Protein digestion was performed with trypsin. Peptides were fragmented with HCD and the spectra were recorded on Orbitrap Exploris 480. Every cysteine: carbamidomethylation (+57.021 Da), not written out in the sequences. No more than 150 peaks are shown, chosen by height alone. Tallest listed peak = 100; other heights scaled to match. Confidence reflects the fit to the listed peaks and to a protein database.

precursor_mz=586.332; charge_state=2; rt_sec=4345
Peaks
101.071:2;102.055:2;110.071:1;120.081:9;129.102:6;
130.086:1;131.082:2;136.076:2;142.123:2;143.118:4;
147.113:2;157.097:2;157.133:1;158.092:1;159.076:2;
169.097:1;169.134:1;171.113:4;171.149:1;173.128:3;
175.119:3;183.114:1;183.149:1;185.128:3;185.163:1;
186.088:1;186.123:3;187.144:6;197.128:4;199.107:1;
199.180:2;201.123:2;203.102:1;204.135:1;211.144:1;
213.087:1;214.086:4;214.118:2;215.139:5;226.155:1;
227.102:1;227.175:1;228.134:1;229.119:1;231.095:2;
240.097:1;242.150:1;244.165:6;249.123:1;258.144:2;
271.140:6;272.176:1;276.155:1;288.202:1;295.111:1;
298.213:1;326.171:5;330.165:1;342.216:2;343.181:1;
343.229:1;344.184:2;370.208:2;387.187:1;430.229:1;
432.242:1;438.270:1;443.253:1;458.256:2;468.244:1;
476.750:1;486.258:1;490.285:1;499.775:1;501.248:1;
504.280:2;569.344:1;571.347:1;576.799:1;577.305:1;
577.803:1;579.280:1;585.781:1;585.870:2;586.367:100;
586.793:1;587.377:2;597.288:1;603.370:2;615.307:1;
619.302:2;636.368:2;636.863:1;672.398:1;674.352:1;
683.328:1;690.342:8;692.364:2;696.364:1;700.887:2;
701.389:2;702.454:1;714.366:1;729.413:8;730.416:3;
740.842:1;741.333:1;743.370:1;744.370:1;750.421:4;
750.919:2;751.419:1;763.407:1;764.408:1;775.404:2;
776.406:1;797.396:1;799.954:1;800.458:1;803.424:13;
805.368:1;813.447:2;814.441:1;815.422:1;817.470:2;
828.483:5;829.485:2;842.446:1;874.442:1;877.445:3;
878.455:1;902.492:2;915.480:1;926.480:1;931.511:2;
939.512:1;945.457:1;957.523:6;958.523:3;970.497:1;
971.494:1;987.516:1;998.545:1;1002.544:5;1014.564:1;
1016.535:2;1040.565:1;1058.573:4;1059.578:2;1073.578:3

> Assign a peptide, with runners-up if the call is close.
ITEVGTLDVPK
Posterior probability: 99%

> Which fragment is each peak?
y1 = 147.113 | y2 = 244.165 | y4 = 458.256 | y5 = 571.347 | y6 = 672.398 | y7 = 729.413 | y8 = 828.483 | y9 = 957.523 | y10 = 1058.573 | b2 = 215.139 | b3 = 344.184 | b4 = 443.253 | y1-H2O = 129.102 | y1-NH3 = 130.086 | y2-H2O = 226.155 | y9-H2O = 939.512 | y10-H2O = 1040.565 | b2-H2O = 197.128 | b3-H2O = 326.171 | a2 = 187.144 | VGT internal = 258.144 | TEV internal = 330.165 | TEVG internal = 387.187 | imm. E = 102.055 | y7 isotope = 730.416 | y8 isotope = 829.485 | y9 isotope = 958.523 | y10 isotope = 1059.578
Another precursor seems to contribute: GVNVLADSEIR, 2+, precursor 586.82. Ions: b2 = 157.097 | y1 = 175.119 | b3 = 271.140 | y2 = 288.202 | b4 = 370.208 | y4 = 504.280 | y5 = 619.302 | y6 = 690.342 | y7 = 803.424 | y8 = 902.492 | y9 = 1016.535